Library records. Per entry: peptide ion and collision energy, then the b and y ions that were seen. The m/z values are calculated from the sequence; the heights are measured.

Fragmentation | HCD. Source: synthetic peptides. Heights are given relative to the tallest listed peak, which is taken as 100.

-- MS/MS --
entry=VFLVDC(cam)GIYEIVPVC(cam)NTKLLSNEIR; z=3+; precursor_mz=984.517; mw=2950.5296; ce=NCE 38
175.119 (15) [y1]
247.144 (100) [b2]
266.148 (3) [y4 2+]
288.203 (17) [y2]
360.228 (30) [b3]
417.246 (3) [y3]
459.297 (3) [b4]
531.289 (6) [y4]
618.321 (18) [y5]
674.356 (9) [y11 2+]
723.890 (4) [y12 2+]
731.405 (18) [y6]
772.417 (20) [y13 2+]
821.951 (5) [y14 2+]
844.489 (16) [y7]
972.584 (13) [y8]
1073.631 (6) [y9]
1187.674 (8) [y10]
1347.705 (10) [y11]
1446.773 (3) [y12]
1543.826 (60) [y13]
1642.895 (9) [y14]
1755.979 (3) [y15]

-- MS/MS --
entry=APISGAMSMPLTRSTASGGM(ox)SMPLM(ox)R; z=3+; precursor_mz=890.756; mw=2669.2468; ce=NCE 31
169.097 (100) [b2]
175.119 (11) [y1]
282.181 (26) [b3]
369.213 (24) [b4]
426.235 (18) [b5]
497.272 (13) [b6]
532.291 (7) [y4]
628.312 (4) [b7]
715.344 (5) [b8]
912.942 (22) [y17 2+]
978.462 (6) [y18 2+]
1021.978 (11) [y19 2+]
1056.522 (29) [b11]
1087.498 (23) [y20 2+]
1151.528 (11) [y22 2+]
1195.044 (16) [y23 2+]

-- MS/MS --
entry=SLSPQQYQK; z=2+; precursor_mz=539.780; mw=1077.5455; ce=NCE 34
147.113 (54) [y1]
201.123 (100) [b2]
275.171 (10) [y2]
288.155 (27) [b3]
396.206 (99) [y6 2+]
438.235 (24) [y3]
439.722 (33) [y7 2+]
513.267 (4) [b5]
566.293 (18) [y4]
694.352 (21) [y5]
791.405 (77) [y6]
878.437 (66) [y7]